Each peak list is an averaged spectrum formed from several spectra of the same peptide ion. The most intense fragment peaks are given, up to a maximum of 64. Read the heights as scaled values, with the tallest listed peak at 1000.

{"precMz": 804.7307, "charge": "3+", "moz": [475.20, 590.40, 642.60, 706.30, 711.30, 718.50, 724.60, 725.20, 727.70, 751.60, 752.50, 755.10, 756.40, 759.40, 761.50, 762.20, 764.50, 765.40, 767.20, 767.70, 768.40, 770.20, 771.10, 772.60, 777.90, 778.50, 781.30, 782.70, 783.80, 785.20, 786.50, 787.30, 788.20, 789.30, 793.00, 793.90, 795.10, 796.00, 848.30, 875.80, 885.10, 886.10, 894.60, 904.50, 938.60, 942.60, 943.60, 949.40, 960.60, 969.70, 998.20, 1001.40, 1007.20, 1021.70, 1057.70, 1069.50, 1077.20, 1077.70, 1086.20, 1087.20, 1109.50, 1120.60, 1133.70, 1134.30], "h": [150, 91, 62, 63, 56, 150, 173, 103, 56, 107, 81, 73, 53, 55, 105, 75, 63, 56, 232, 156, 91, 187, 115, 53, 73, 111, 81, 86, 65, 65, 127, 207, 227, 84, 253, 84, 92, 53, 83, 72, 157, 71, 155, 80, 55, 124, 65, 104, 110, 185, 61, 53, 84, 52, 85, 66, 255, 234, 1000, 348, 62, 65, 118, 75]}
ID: LKGTEDEVEKYSESVKDAQEK
Assignment confidence: 99%
Intensity explained: 40%; Protein match: Tropomyosin beta chain (Tpm2, P58775); Location: 50-70; Order not shown by the fragments: E7-E9, S12-E13, S14-V15, K16-D17, A18-E20
Ions assigned: 475.20 y4; 718.50 y6; 904.50 y8; 1120.60 y10; 642.60 y11²⁺; 706.30 y12²⁺; 885.10 y15²⁺; 942.60 y16²⁺; 1007.20 y17²⁺; 1057.70 y18²⁺; 1086.20 y19²⁺; 724.60 y19³⁺; 767.20 y20³⁺; 1001.40 b9; 755.10 b13²⁺; 848.30 b15²⁺; 969.70 b17²⁺; 1133.70 b20²⁺; 960.60 b17-H2O²⁺; 590.40 y5 or y15³⁺

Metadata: Organism of origin: Rattus norvegicus. The fragments were produced by CID. Fragments were measured at unit resolution, so match them within 0.5 m/z.